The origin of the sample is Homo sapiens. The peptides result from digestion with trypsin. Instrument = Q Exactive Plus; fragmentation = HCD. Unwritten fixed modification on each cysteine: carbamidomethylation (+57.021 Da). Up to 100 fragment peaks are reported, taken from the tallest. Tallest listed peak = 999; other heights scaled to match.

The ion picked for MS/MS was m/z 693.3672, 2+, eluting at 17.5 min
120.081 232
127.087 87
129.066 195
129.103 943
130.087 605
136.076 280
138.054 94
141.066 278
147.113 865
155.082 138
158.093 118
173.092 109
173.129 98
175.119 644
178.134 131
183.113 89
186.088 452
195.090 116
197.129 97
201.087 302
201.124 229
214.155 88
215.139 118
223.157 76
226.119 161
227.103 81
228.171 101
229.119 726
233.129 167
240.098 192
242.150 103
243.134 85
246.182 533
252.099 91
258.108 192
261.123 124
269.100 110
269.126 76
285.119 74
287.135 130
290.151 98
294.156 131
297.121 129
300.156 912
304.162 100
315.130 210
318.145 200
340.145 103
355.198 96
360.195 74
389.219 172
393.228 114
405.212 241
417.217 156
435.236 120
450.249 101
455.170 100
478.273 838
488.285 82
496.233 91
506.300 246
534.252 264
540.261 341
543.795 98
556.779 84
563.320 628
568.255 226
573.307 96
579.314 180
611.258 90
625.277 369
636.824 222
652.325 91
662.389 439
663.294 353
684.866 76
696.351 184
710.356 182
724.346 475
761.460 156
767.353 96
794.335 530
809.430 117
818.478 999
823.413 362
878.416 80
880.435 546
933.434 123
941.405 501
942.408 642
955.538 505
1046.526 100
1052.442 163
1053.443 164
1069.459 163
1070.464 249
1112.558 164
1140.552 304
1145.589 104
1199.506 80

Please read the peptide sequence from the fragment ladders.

The 2+ precursor at m/z 693.3672 corresponds to a neutral mass of 1384.720 Da.

y ions: C-terminus first, starting mass water plus a proton (19.018):
y1 147.113: +128.095 = K
y2 246.182: +99.069 = V
y4 506.300: +260.118 = a mass that would fit L/I + M(+15.99), or P + Y
y5 563.320: +57.020 = G
y6 662.389: +99.069 = V
y7 761.460: +99.071 = V
y8 818.478: +57.018 = G
y9 955.538: +137.060 = H
From: last y ion; to: whole peptide (MH+); difference: 430.19 = a stretch of undetermined residues

Reading from the N-terminal end, the b series starts at a proton (1.007):
b2 229.119: +228.112 = a mass that would fit D + L/I, or E + V, or M + P
b3 300.156: +71.037 = A
b5 568.255: +268.099 = a mass that would fit H + M
b6 625.277: +57.022 = G
b7 724.346: +99.069 = V
b8 823.413: +99.067 = V
b9 880.435: +57.022 = G
b11 1140.552: +260.117 = a mass that would fit L/I + M(+15.99), or P + Y
Taking water and the last b ion from MH+ leaves 227.16 = a mass that would fit K + V

From b 300.156, y 955.538 and the neutral mass: 131.04 = M

From these steps alone: (228.112 Da)AMHGVVG(260.117 Da)VK.

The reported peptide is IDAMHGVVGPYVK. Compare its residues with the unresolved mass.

- ID: calculated 228.111, observed 228.112
- PY: calculated 260.116, observed 260.117
The whole peptide comes to 1384.717 Da, against 1384.720 measured.

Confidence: confident, 99%
Explained peaks:
mz,ion
147.113,y1
246.182,y2
506.300,y4
563.320,y5
662.389,y6
761.460,y7
818.478,y8
955.538,y9
478.273,y9^2
543.795,y10^2
579.314,y11^2
636.824,y12^2
229.119,b2
300.156,b3
568.255,b5
625.277,b6
724.346,b7
823.413,b8
880.435,b9
1140.552,b11
129.103,y1-18
130.087,y1-17
228.171,y2-18
488.285,y4-18
201.124,a2
540.261,a5
696.351,a7
1112.558,a11
127.087,int. GP-28
155.082,int. GP
195.090,int. HG
233.129,int. PY-28
261.123,int. PY
294.156,int. HGV
318.145,int. GPY
340.145,int. AMH
360.195,int. PYV
393.228,int. HGVV
417.217,int. VGPY
455.170,int. DAMH
136.076,Imm-Y
Likely interfering peptide: GGAEQFMEETER, 2+, precursor 692.30. Ions: y1 175.119, b3 186.088, y2 304.162, b4 315.130, y3 405.212, y4 534.252, y5 663.294, y6 794.335, y7 941.405, y8 1069.459